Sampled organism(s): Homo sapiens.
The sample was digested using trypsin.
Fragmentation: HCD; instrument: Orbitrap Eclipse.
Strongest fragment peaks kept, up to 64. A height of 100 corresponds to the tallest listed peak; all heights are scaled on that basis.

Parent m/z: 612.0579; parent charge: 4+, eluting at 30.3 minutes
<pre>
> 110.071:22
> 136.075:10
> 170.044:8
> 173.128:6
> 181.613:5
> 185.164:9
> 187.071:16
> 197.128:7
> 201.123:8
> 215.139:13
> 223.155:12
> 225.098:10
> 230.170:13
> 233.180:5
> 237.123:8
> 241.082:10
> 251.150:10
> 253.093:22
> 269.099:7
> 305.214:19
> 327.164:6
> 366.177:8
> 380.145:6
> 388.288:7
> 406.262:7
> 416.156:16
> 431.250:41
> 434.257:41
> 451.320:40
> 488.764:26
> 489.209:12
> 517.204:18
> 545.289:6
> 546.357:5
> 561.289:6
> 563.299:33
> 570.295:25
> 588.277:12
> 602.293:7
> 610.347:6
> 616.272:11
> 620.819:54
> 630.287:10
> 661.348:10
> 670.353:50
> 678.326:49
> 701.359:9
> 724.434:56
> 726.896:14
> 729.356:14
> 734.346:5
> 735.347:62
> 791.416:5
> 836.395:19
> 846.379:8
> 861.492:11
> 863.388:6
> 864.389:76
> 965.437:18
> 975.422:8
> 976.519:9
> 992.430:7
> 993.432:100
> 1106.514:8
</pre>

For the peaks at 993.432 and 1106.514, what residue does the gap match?
The spacing comes out at 113.082. That corresponds to leucine or isoleucine (L/I), residue mass 113.084.

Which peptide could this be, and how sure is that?
(+304.21)-EEDGEEIVTYDHLC(+57.02)K(+304.21)
Reliability: 99%
Not ruled out: n/a

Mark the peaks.
  451.320 y1
  724.434 y3
  861.492 y4
  431.250 y4^2
  976.519 y5
  488.764 y5^2
  570.295 y6^2
  620.819 y7^2
  670.353 y8^2
  726.896 y9^2
  791.416 y10^2
  434.257 b1
  563.299 b2
  678.326 b3
  735.347 b4
  864.389 b5
  993.432 b6
  1106.514 b7
  561.289 y6-H2O^2
  661.348 y8-H2O^2
  545.289 b2-H2O
  846.379 b5-H2O
  975.422 b6-H2O
  406.262 a1
  836.395 a5
  965.437 a6
  173.128 internal VT-CO
  187.071 internal GE
  201.123 internal VT
  223.155 internal HL-CO
  225.098 internal DH-CO
  251.150 internal HL
  253.093 internal DH
  366.177 internal DHL
  380.145 internal TYD
  416.156 internal YDH
  517.204 internal TYDH
  110.071 imm(H)
  136.075 imm(Y)
  305.214 intact tag

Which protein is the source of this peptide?
Protein Churchill (CHURC1, Q8WUH1), residues 48 to 62.

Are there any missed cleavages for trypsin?
None present.